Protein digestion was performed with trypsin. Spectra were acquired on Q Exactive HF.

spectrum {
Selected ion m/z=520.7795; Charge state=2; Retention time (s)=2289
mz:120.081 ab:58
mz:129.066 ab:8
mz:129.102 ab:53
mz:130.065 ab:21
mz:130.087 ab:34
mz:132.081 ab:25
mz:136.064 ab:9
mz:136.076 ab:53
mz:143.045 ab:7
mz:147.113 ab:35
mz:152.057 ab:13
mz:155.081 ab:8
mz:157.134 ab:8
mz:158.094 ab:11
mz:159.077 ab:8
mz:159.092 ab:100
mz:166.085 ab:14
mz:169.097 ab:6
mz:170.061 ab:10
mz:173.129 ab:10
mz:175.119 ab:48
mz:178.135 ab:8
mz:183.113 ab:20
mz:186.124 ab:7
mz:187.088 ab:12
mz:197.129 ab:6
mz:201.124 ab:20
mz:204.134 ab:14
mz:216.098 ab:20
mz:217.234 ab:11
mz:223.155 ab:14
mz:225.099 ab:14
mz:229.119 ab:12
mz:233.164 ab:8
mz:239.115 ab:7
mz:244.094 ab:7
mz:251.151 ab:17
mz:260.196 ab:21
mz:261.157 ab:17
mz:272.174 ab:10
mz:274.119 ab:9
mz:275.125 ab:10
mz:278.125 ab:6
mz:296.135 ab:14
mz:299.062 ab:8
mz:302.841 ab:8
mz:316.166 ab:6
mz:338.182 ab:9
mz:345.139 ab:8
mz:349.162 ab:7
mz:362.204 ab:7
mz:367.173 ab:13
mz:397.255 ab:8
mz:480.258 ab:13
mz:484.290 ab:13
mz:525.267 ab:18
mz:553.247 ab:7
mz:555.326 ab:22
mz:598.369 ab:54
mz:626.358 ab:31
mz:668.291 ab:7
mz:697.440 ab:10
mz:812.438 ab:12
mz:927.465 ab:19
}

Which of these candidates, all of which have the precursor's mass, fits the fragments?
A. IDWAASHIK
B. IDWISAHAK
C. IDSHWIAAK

(A)

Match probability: 99%
Assignments: 147.113 y1, 260.196 y2, 397.255 y3, 484.290 y4, 555.326 y5, 626.358 y6, 812.438 y7, 927.465 y8, 229.119 b2, 129.102 y1-H2O, 130.087 y1-NH3, 201.124 a2, 278.125 int ASH-H2O, 296.135 int ASH, 338.182 int SHI, 367.173 int AASH, 159.092 imm. W